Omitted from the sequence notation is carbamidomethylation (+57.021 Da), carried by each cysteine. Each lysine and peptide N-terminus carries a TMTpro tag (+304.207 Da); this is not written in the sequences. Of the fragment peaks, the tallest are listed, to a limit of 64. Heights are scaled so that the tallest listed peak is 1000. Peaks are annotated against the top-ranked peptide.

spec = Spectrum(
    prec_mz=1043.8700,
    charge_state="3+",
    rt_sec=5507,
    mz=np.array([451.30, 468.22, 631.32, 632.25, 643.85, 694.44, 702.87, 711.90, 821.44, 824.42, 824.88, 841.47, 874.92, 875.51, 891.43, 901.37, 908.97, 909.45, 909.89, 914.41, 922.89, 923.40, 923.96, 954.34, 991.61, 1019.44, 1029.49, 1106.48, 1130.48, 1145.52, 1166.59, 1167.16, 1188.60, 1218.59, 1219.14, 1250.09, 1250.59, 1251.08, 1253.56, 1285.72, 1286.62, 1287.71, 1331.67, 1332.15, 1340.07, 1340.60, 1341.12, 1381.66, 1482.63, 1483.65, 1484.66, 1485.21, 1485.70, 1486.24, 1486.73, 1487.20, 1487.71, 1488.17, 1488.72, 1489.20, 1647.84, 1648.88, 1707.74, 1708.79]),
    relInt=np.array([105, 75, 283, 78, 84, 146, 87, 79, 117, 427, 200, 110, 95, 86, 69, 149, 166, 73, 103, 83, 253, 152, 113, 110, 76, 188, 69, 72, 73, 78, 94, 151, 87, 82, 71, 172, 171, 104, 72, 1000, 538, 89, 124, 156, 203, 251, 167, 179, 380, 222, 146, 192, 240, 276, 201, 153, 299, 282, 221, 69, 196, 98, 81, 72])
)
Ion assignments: 451.30 (y1), 694.44 (y3), 841.47 (y4), 1188.60 (y7), 1285.72 (y8), 711.90 (y9++), 1647.84 (y11), 824.42 (y11++), 874.92 (y12++), 1250.09 (y18++), 468.22 (b1), 631.32 (b2), 891.43 (b4), 1019.44 (b5), 1106.48 (b6), 1253.56 (b7), 1381.66 (b8), 1482.63 (b9), 1707.74 (b11), 922.89 (b12++), 1145.52 (b16++), 1218.59 (b17++), 1340.60 (b19++), 991.61 (a5), 914.41 (b12-NH3++ or b12-H2O++), 632.25 (b2 isotope), 1286.62 (y8 isotope), 1483.65 (b9 isotope), 1648.88 (y11 isotope), 1708.79 (b11 isotope)
Call: YYPYQSFQTPQHPSFLFQDK
Est. probability: 99%
Chemical formula: C137[13C]14H211N29[15N]4O39
Error: -0.4 ppm
Precursor neutral mass: 3128.588 Da
Order taken from the database: P3-Y4, P10-Q11, S14-L16, Q18-D19

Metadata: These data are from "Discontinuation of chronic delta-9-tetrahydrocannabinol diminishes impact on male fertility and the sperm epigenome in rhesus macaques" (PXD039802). Sample: Macaca mulatta. Conditions of this sample: run type: fraction series; material: seminal fluid; mixed conditions: pre-THC, moderate THC, heavy THC and post-discontinuation samples plus pooled reference. Digestion of the proteins employed trypsin. The peptides were measured on Orbitrap Fusion. Fragments were measured at unit resolution, so match them within 0.5 m/z.